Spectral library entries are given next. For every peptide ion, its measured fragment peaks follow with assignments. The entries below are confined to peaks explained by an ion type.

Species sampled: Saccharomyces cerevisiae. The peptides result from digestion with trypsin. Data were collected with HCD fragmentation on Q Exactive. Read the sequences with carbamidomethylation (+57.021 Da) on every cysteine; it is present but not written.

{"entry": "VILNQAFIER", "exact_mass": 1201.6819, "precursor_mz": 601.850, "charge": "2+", "mass": [84.045, 86.097, 87.056, 101.072, 102.056, 120.081, 158.093, 175.119, 185.165, 213.160, 228.135, 243.109, 326.243, 341.219, 417.246, 430.221, 439.225, 564.312, 635.354, 763.412, 877.450, 973.506, 990.536], "rel_int": [5, 100, 5, 4, 4, 11, 5, 18, 52, 37, 8, 4, 6, 5, 8, 12, 55, 11, 16, 16, 72, 7, 48], "label": ["immonium E-H2O", "immonium L/I", "immonium N", "immonium Q", "immonium E", "immonium F", "y1-NH3", "y1", "a2", "b2", "LN internal", "NQ internal", "b3", "ILN internal", "y3", "y7-H2O++", "y7++", "y4", "y5", "y6", "y7", "y8-NH3", "y8"]}
Conf.: almost certain, 99%

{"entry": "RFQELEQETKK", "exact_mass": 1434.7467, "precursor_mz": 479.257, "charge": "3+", "mass": [101.071, 102.055, 120.081, 129.103, 130.086, 147.113, 257.197, 275.207, 281.143, 304.176, 308.670, 372.697, 376.255, 432.235, 438.240, 473.584, 487.288, 505.297, 533.282, 544.253, 561.279, 615.346, 616.329, 633.358, 674.364, 744.383, 762.401, 803.400], "rel_int": [14, 46, 88, 90, 38, 100, 7, 8, 8, 16, 16, 10, 11, 29, 11, 11, 6, 14, 9, 7, 98, 10, 18, 23, 35, 12, 28, 14], "label": ["immonium Q", "immonium E", "immonium F", "y1-H2O", "y1-NH3", "y1", "y2-H2O", "y2", "b4++", "b2", "y5-NH3++", "y6-H2O++", "y3", "b3", "y7++", "precursor-NH3+++", "y4-H2O", "y4", "a4", "b4-NH3", "b4", "y5-H2O", "y5-NH3", "y5", "b5", "y6-H2O", "y6", "b6"]}
Conf.: almost certain, 99%

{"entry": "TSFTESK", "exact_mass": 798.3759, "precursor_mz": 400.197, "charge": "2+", "mass": [60.045, 74.061, 84.045, 84.081, 102.056, 120.081, 129.103, 130.087, 147.113, 161.092, 189.087, 234.145, 345.177, 349.669, 363.190, 464.235, 593.294, 611.304, 698.331], "rel_int": [8, 100, 24, 53, 8, 47, 98, 50, 52, 55, 36, 28, 7, 7, 9, 26, 8, 36, 15], "label": ["immonium S", "a1", "immonium E-H2O", "immonium K-NH3", "immonium E", "immonium F", "y1-H2O", "y1-NH3", "y1", "a2", "b2", "y2", "y3-H2O", "y6++", "y3", "y4", "y5-H2O", "y5", "y6"]}
Conf.: almost certain, 99%

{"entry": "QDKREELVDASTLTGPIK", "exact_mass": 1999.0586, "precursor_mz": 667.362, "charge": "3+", "mass": [147.113, 159.077, 215.138, 216.099, 226.082, 357.248, 384.685, 414.273, 441.228, 441.723, 450.230, 490.763, 491.257, 499.766, 515.319, 548.272, 548.772, 557.278, 583.791, 592.800, 628.407, 661.357, 661.691, 677.835, 729.450, 786.379, 813.911, 814.415, 816.484, 878.988, 882.435, 887.524, 899.464, 984.525, 1002.547, 1101.608], "rel_int": [16, 6, 6, 5, 6, 9, 8, 16, 11, 19, 6, 25, 18, 10, 21, 14, 29, 10, 14, 5, 15, 60, 100, 7, 26, 6, 4, 6, 34, 10, 9, 34, 7, 5, 66, 12], "label": ["y1", "AS internal", "TL internal", "a2", "b2-H2O", "y3", "b6-H2O++", "y4", "b7-H2O++", "b7-NH3++", "b7++", "b8-H2O++", "b8-NH3++", "b8++", "y5", "b9-H2O++", "b9-NH3++", "b9++", "b10-H2O++", "b10++", "y6", "precursor-H2O+++", "precursor-NH3+++", "b12-H2O++", "y7", "b6", "b15-NH3++", "b15-NH3++ 13C", "y8", "y16++", "b7-NH3", "y9", "b7", "y10-H2O", "y10", "y11"]}
Conf.: almost certain, 99%